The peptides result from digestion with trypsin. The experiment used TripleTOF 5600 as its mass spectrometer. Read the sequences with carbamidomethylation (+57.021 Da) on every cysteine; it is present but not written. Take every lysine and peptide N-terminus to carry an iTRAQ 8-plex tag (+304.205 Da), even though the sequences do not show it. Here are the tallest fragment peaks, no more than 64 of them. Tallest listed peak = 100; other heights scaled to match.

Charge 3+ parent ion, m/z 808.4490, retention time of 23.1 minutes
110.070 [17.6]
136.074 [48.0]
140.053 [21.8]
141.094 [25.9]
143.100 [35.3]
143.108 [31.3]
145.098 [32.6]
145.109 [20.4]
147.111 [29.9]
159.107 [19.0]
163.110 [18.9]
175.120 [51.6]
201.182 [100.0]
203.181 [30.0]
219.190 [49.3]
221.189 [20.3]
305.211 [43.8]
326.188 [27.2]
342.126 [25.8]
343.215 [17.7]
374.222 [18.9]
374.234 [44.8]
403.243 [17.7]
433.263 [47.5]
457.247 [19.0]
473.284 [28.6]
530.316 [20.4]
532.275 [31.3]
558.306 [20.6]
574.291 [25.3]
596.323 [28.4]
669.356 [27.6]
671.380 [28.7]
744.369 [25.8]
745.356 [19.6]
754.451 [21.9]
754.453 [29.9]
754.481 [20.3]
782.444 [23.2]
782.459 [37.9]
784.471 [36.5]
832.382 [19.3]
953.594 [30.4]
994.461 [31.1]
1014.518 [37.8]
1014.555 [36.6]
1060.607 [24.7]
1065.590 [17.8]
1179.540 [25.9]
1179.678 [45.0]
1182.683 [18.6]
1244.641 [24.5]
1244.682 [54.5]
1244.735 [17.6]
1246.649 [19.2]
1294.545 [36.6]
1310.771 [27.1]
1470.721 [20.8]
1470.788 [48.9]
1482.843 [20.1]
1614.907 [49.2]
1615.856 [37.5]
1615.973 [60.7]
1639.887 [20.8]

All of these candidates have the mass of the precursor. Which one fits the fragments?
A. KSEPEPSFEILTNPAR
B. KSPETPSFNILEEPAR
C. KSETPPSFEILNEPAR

A, namely KSEPEPSFEILTNPAR.

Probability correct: 0.99
Peak identities: y1 (175.12), y3-NH3 (326.19), y3 (343.22), y4 (457.25), y5 (558.31), int. PSFEI (574.29), y6 (671.38), y7 (784.47), b3 (953.59), b5 (1179.68), y11 (1244.68), y13 (1470.79), b9 (1639.89)